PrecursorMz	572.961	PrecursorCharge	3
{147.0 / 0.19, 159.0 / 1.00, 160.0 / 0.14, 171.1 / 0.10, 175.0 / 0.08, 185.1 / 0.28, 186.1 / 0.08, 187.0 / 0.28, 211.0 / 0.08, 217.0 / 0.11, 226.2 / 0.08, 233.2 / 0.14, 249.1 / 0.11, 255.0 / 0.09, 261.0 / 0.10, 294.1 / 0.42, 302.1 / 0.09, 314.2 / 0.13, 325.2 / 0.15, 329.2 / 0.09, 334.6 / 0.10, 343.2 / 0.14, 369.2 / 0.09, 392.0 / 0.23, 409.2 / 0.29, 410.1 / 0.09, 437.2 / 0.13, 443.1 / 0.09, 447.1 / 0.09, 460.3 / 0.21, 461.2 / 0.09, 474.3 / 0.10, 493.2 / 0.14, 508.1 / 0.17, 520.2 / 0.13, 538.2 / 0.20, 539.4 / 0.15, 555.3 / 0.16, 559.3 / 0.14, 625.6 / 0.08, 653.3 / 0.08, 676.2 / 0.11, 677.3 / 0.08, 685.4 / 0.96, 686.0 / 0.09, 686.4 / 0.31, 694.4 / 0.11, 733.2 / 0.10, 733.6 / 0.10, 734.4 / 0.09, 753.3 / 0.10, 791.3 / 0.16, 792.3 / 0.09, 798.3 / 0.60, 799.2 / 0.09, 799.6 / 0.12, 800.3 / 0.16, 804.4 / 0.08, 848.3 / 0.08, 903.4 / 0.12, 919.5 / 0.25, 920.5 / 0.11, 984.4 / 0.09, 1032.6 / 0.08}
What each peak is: 147.0 (y(1)), 159.0 (imm(W)), 294.1 (y(2)), 329.2 (b(3)), 343.2 (y(5)²⁺), 409.2 (y(3)), 410.1 (y(3)+i), 460.3 (b(4)), 493.2 (y(7)²⁺), 520.2 (y(4)-H2O), 538.2 (y(4)), 559.3 (b(5)), 685.4 (y(5)), 798.3 (y(6)), 799.2 (y(6)+i), 919.5 (b(8)), 920.5 (b(8)+i), 984.4 (y(7)), 1032.6 (b(9))
Matches: {"KISMVSSWLFEDFK": "99%"}
Mods: none; Calculated mass: 1715.8593 Da; Share of listed intensity explained: 49%; Backbone bonds with an ion: 10 of 13; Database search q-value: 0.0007; Measured neutral mass: 1715.861 Da; Order not fixed by the main ion series: K1-S3

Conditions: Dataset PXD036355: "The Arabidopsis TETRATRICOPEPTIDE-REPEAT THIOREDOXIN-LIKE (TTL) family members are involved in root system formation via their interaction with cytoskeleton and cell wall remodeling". The sample originates from Arabidopsis thaliana. Sample details: material: seedlings (2-week-old); extract: anti-GFP immunoprecipitate. Digested with trypsin. Which instrument? Orbitrap Fusion. Low-resolution MS/MS; allow 0.5 m/z on fragment masses.